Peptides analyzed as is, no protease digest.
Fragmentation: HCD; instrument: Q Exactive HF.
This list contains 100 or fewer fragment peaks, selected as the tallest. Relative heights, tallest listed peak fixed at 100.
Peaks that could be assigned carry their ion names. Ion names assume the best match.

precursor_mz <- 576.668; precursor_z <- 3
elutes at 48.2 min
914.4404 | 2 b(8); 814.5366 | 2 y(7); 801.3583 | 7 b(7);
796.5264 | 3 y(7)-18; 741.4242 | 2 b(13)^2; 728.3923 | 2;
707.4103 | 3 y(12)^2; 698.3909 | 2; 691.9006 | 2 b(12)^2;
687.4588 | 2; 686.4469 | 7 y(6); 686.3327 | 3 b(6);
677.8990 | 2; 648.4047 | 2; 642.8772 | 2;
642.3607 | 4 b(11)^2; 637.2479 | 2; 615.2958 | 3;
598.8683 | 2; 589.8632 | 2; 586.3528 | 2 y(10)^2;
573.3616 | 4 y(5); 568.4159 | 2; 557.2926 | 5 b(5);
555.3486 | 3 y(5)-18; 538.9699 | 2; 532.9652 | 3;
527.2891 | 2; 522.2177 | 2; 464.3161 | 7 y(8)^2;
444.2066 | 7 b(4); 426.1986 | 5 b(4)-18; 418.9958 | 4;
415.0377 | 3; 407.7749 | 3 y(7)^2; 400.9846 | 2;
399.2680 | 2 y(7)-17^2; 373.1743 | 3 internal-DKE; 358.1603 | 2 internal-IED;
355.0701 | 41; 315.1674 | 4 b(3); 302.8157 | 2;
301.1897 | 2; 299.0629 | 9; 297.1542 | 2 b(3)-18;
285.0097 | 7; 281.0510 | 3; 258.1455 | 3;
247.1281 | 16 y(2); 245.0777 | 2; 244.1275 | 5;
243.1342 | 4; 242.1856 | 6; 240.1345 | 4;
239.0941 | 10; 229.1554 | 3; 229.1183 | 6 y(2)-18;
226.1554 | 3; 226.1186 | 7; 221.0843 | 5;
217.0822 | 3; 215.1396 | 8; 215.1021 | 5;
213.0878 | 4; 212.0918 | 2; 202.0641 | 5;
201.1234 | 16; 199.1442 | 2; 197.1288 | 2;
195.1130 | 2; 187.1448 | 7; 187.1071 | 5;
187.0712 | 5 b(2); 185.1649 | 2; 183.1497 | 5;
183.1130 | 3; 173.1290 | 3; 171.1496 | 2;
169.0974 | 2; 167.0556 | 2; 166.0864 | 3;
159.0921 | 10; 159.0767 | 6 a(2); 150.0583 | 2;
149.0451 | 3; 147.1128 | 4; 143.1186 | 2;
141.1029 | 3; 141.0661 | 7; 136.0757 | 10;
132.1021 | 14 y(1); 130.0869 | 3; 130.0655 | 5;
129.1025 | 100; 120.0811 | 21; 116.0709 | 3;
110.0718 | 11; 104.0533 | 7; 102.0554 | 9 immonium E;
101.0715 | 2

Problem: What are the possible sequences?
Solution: ADKEIEDLKIKVVDL
Conf.: firm, 99%
Could also be: none

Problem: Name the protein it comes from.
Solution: Troponin I (B9VJM2), residues 85 to 99.